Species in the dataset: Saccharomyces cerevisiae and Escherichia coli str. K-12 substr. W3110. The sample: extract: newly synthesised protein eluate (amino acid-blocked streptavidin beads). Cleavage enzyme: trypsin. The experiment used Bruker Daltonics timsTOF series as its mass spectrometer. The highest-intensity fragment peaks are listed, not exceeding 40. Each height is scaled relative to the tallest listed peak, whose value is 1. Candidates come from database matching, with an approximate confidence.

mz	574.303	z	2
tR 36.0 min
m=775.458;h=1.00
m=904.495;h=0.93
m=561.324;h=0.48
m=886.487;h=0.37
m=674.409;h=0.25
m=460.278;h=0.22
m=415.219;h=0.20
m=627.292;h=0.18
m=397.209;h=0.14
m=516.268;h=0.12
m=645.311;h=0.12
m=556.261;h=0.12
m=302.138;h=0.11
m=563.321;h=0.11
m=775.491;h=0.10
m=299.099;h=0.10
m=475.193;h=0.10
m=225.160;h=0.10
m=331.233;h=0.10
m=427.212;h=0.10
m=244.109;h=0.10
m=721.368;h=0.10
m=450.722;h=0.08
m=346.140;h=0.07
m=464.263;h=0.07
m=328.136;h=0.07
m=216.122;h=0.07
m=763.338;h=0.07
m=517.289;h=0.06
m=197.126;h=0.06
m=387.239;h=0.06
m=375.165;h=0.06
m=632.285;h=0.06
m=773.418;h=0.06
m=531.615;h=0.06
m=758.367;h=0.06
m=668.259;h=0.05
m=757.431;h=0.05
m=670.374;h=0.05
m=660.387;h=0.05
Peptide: GWETITEALK
Probability correct: 99%
Calculated mass: 1146.5921 Da | Intensity explained: 58% | Bonds covered: 6 of 9 | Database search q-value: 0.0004 | Protein: Ketol-acid reductoisomerase (NADP(+)) (ilvC, P58256) | Location: 257-266 | Measured neutral mass: 1146.591 Da | Termini: one end was not made by the enzyme
Peaks accounted for: 244.109 = b2, 331.233 = y3, 415.219 = internal ITEA, 460.278 = y4, 561.324 = y5, 674.409 = y6, 775.458 = y7, 886.487 = y8-H2O, 904.495 = y8